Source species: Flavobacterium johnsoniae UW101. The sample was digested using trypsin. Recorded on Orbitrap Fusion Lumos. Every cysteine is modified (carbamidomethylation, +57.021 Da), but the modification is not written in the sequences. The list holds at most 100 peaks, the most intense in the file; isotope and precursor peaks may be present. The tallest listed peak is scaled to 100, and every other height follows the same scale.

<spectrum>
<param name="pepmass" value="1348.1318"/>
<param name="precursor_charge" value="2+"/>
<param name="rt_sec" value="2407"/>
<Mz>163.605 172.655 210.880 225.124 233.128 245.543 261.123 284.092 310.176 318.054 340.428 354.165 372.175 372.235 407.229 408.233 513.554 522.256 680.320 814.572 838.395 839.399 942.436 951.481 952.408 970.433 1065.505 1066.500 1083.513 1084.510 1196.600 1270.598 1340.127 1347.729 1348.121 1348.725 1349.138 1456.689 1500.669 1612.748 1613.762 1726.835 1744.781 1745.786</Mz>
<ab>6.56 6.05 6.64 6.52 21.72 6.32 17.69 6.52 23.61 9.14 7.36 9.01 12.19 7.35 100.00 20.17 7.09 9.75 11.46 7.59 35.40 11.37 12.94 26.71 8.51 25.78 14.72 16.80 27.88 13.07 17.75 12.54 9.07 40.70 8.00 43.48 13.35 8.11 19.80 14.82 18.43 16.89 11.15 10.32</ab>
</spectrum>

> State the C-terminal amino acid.
Residue: lysine (K).

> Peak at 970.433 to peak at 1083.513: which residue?
The step is 113.080; leucine or isoleucine (L/I) has residue mass 113.084 and matches it.

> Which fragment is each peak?
310.176 -> y2+, 407.229 -> y3+, 522.256 -> y4+, 680.320 -> y6+, 838.395 -> y8+, 951.481 -> y9+, 1066.500 -> y10+, 1270.598 -> y12+, 1612.748 -> y15+, 372.175 -> b3+, 970.433 -> b8+, 1083.513 -> b9+, 1196.600 -> b10+, 1744.781 -> b15+, 225.124 -> b2-H2O+, 354.165 -> b3-H2O+, 1065.505 -> b9-H2O+, 942.436 -> a8+, 233.128 -> PY-CO internal, 261.123 -> PY internal, 408.233 -> y3+ M+1, 839.399 -> y8+ M+1, 1084.510 -> b9+ M+1, 1613.762 -> y15+ M+1, 1745.786 -> b15+ M+1

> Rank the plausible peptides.
- EIEMTTQHLINDGFDIGTGTDPYK (prob. 99%)

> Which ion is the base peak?
m/z 407.229 = y3+; the last 3 residues (PYK), charge 1+.